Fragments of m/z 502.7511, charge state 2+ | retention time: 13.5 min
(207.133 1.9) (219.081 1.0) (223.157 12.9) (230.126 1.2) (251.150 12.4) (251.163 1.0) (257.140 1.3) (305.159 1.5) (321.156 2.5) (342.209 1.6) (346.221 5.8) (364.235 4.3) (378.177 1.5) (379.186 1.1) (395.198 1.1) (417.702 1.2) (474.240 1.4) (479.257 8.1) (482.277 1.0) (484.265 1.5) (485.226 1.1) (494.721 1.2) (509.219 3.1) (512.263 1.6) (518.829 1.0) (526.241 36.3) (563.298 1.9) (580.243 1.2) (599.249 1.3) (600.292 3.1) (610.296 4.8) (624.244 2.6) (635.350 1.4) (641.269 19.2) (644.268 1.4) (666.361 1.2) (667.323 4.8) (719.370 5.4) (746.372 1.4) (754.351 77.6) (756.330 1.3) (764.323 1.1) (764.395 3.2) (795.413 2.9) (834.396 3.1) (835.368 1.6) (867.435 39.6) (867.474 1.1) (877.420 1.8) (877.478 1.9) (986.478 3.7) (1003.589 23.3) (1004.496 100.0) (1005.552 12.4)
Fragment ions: 395.198 is y3; 526.241 is y4; 641.269 is y5; 754.351 is y6; 867.435 is y7; 251.150 is b2; 364.235 is b3; 479.257 is b4; 610.296 is b5; 667.323 is b6; 321.156 is y2-NH3; 378.177 is y3-NH3; 509.219 is y4-NH3; 624.244 is y5-NH3; 346.221 is b3-H2O; 223.157 is a2; 1004.496 is precursor
Proposed peptide: HLLDMGYR, 0.99
PTMs: none; Chemical formula: C44H69N13O12S; Calculated mass: 1003.4909 Da; Intensity explained: 78%; Backbone bonds with an ion: 6 of 7; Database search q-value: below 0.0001; Protein match: Glycosyltransferase (Amuc_0944, B2UQP1); Taxon: Akkermansia muciniphila

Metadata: Taxon: Akkermansia muciniphila ATCC BAA-835. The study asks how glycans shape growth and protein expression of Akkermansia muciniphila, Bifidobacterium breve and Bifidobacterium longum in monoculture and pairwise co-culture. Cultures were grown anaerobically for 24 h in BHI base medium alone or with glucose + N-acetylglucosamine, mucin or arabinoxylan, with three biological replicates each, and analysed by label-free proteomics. Conditions of this sample: strain: ATCC BAA-835; treatment: monoculture; medium: BHI base medium; material: cell pellet; time: 24 h. Enzymatic digestion was performed using trypsin. The instrument was timsTOF Pro.